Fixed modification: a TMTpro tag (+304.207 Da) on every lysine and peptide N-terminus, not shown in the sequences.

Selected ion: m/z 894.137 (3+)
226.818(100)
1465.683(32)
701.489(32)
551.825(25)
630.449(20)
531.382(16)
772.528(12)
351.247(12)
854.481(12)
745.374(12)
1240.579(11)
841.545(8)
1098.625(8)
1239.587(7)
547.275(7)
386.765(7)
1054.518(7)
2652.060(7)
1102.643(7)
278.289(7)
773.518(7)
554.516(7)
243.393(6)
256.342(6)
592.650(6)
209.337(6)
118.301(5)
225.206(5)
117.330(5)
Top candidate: LLVAASNELPEADSSLEALYDR - probable
Formula: C111[13C]7H191N27[15N]2O41
Monoisotopic mass: 2679.3928 Da
Explained intensity: 36%
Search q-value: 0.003
Precursor neutral mass: 2679.389 Da
Stretches of unproven order: L1-L2, S6-E8, P10-E11, A12-R22
Fragment assignments: b2 at 531.382, b3 at 630.449, b4 at 701.489, b5 at 772.528, b6-18 at 841.545, b8 at 1102.643, y11 at 1239.587, y11+i at 1240.579, y13 at 1465.683

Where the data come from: The protease used was trypsin. Tandem mass spectra were obtained on Orbitrap Fusion Lumos.